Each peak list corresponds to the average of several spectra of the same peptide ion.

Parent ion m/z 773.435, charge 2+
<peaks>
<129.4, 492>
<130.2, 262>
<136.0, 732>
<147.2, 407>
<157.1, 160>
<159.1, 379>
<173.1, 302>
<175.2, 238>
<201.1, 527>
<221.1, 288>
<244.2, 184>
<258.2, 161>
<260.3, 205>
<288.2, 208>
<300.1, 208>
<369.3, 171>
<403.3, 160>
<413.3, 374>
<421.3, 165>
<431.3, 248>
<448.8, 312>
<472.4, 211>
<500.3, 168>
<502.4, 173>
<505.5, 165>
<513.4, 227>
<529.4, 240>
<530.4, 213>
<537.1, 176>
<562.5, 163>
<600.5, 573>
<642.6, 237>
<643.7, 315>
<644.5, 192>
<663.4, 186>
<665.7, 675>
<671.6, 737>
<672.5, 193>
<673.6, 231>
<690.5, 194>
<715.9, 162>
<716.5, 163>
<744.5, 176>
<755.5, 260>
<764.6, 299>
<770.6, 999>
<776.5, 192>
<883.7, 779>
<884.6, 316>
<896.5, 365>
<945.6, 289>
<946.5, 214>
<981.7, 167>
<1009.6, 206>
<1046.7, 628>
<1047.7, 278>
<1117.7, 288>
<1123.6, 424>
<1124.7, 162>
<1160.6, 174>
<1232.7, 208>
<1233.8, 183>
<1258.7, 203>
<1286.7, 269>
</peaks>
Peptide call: AELDAYLVASPIRK (prob. 99%)
Modified residues: none
Theoretical neutral mass: 1544.8562 Da
Explained intensity: 45%
Bond coverage: 10 of 13
Order not shown by the fragments: A1-E2, P11-R13
What each peak is: 147.2 -> y1 | 513.4 -> y4 | 600.5 -> y5 | 671.6 -> y6 | 770.6 -> y7 | 883.7 -> y8 | 1046.7 -> y9 | 1117.7 -> y10 | 1232.7 -> y11 | 673.6 -> y12 2+ | 201.1 -> b2 | 500.3 -> b5 | 663.4 -> b6 | 776.5 -> b7 | 173.1 -> a2 | 764.6 -> parent-H2O 2+ | 136.0 -> imm. Y | 672.5 -> y6 iso1 | 884.6 -> y8 iso1 | 1047.7 -> y9 iso1 | 1233.8 -> y11 iso1

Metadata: Taxon: Zea mays. Tandem mass spectra were obtained by HCD. MS2 resolution: low (0.5 m/z tolerance).